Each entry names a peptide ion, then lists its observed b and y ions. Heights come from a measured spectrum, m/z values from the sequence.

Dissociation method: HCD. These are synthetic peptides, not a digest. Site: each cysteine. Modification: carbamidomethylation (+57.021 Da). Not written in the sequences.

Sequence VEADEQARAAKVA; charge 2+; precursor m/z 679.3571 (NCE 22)
189.1234, 312 "y(2)"
229.1183, 751 "b(2)"
300.1554, 229 "b(3)"
317.2183, 542 "y(3)"
388.2554, 119 "y(4)"
415.1823, 241 "b(4)"
459.2926, 110 "y(5)"
472.2696, 498 "y(9)++"
485.7331, 162 "b(9)++"
521.2516, 288 "b(10)++"
529.7831, 193 "y(10)++"
544.2249, 109 "b(5)"
565.3016, 1631 "y(11)++"
585.2991, 3503 "b(11)++"
615.3937, 152 "y(6)"
629.8229, 534 "y(12)++"
634.8333, 10000 "b(12)++"
672.2835, 131 "b(6)"
686.4308, 346 "y(7)"
743.3206, 89 "b(7)"
814.4894, 237 "y(8)"
899.4218, 210 "b(8)"
943.5320, 254 "y(9)"
970.4589, 283 "b(9)"
1041.4960, 1549 "b(10)"
1058.5588, 307 "y(10)"
1129.5961, 535 "y(11)"
1169.5909, 508 "b(11)"

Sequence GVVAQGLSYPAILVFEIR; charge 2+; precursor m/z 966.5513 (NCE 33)
157.0972, 906 "b(2)"
175.1190, 1180 "y(1)"
256.1656, 3542 "b(3)"
288.2030, 1672 "y(2)"
327.2027, 1913 "b(4)"
417.2456, 786 "y(3)"
512.2827, 511 "b(6)"
564.3140, 1113 "y(4)"
663.3824, 821 "y(5)"
776.4665, 1306 "y(6)"
889.5505, 432 "y(7)"
960.5877, 419 "y(8)"
1057.6405, 10000 "y(9)"
1220.7037, 3008 "y(10)"
1307.7358, 4600 "y(11)"
1420.8198, 988 "y(12)"
1477.8413, 4316 "y(13)"
1605.8999, 601 "y(14)"
1676.9370, 618 "y(15)"

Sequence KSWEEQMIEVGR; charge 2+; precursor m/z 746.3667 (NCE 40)
175.1190, 9607 "y(1)"
216.1343, 1619 "b(2)"
232.1404, 3785 "y(2)"
331.2088, 8536 "y(3)"
460.2514, 3951 "y(4)"
573.3355, 3980 "y(5)"
704.3760, 5645 "y(6)"
788.3574, 1061 "b(6)"
832.4346, 7256 "y(7)"
961.4772, 10000 "y(8)"
1090.5198, 9454 "y(9)"
1276.5990, 4669 "y(10)"
1363.6311, 6826 "y(11)"

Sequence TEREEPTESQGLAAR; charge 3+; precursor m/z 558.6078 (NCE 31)
175.1190, 1196 "y(1)"
231.0975, 292 "b(2)"
246.1561, 916 "y(2)"
308.1823, 233 "y(6)++"
317.1932, 2335 "y(3)"
323.1456, 444 "b(5)++"
351.6983, 536 "y(7)++"
371.6719, 1495 "b(6)++"
422.1958, 1206 "b(7)++"
430.2773, 1581 "y(4)"
486.7171, 1481 "b(8)++"
487.2987, 10000 "y(5)"
515.2698, 541 "y(10)++"
516.2413, 597 "b(4)"
530.2331, 858 "b(9)++"
615.3573, 6572 "y(6)"
622.7731, 777 "b(11)++"
645.2839, 4495 "b(5)"
702.3893, 4360 "y(7)"
714.8337, 394 "b(13)++"
722.3630, 449 "y(13)++"
742.3366, 387 "b(6)"
831.4319, 1423 "y(8)"
843.3843, 1909 "b(7)"
932.4796, 277 "y(9)"
972.4269, 2209 "b(8)"
1059.4589, 640 "b(9)"

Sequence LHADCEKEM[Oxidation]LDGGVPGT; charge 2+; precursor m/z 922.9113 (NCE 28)
120.0655, 55 "y(1)"
177.0870, 155 "y(2)"
251.1503, 2448 "b(2)"
274.1397, 10000 "y(3)"
322.1874, 779 "b(3)"
373.2082, 206 "y(4)"
437.2143, 395 "b(4)"
565.7339, 189 "b(9)++"
597.2449, 238 "b(5)"
622.2759, 247 "b(10)++"
679.7894, 452 "b(11)++"
704.8078, 415 "y(13)++"
708.3001, 125 "b(12)++"
726.2875, 695 "b(6)"
736.8109, 1292 "b(13)++"
786.3451, 1023 "b(14)++"
854.3825, 453 "b(7)"
983.4251, 249 "b(8)"
1130.4604, 315 "b(9)"
1243.5446, 229 "b(10)"
1358.5715, 315 "b(11)"
1408.6083, 332 "y(13)"
1415.5930, 91 "b(12)"
1472.6145, 402 "b(13)"
1523.6353, 82 "y(14)"
1571.6829, 2688 "b(14)"
1594.6724, 132 "y(15)"